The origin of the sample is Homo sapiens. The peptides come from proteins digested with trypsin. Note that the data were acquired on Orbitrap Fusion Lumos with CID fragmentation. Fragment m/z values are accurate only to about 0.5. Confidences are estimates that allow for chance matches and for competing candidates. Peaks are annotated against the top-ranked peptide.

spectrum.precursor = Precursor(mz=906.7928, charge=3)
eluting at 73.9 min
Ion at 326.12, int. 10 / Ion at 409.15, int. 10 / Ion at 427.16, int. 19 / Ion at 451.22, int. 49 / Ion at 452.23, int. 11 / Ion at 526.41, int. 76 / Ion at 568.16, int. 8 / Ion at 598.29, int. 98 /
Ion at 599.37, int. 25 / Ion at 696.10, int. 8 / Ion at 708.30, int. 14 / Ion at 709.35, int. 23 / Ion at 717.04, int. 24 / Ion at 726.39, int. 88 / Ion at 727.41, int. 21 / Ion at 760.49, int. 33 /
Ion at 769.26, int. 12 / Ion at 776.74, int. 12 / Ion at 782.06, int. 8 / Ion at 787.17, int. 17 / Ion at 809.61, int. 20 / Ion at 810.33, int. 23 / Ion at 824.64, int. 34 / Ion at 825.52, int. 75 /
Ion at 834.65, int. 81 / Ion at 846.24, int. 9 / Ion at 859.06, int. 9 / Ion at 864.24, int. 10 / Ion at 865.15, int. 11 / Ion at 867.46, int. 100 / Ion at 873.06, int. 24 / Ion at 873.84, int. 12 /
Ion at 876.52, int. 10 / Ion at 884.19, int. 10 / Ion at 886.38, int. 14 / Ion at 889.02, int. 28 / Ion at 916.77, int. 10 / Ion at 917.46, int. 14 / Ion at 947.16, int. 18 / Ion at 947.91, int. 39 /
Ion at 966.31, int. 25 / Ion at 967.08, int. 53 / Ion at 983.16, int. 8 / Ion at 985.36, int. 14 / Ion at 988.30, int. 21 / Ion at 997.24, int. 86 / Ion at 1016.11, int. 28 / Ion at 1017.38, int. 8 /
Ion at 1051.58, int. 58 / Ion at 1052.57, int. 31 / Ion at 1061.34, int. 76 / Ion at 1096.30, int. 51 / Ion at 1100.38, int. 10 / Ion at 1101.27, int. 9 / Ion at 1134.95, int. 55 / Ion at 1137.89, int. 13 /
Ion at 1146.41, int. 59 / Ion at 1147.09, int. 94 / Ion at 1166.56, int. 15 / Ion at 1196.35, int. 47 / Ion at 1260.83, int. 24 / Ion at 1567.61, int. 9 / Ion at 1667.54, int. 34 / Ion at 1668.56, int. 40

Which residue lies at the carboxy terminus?
The residue is lysine (K).

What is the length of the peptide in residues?
The peptide is 21 residues long.

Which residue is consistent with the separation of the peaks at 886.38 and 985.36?
gap=98.98; residue=valine (V); residue mass=99.07

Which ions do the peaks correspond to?
y1 at 451.22, y2 at 598.29, y3 at 726.39, y4 at 825.52, y6 at 1051.58, y6++ at 526.41, y7 at 1166.56, y9++ at 717.04, y10++ at 760.49, y11++ at 810.33, y12++ at 867.46, y13++ at 917.46, y14++ at 966.31, y15++ at 1016.11, y16++ at 1096.30, y17++ at 1146.41, y18++ at 1196.35, y19++ at 1260.83, y20+++ at 873.06, b4 at 427.16, b7 at 787.17, b8 at 886.38, b9 at 985.36, b10 at 1100.38, b14++ at 776.74, b15 at 1667.54, b15++ at 834.65, b17++ at 947.91, b18++ at 997.24, b19++ at 1061.34, b20++ at 1134.95, y3-NH3 at 709.35, b4-H2O at 409.15, b7-H2O at 769.26, y1 isotope at 452.23, y2 isotope at 599.37, y3 isotope at 727.41, y6 isotope at 1052.57, b10 isotope at 1101.27, b15 isotope at 1668.56

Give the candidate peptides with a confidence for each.
TPEVTC[Carbamidomethyl]VVVDVSHEDPEVQFK[TMTpro] (near certain)

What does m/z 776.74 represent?
mz=776.74; ion=b14++; description=the first 14 residues (TPEVTCVVVDVSHE), charge 2+

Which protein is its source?
Immunoglobulin heavy constant gamma 3 (IGHG3, P01860), residues 186 to 206.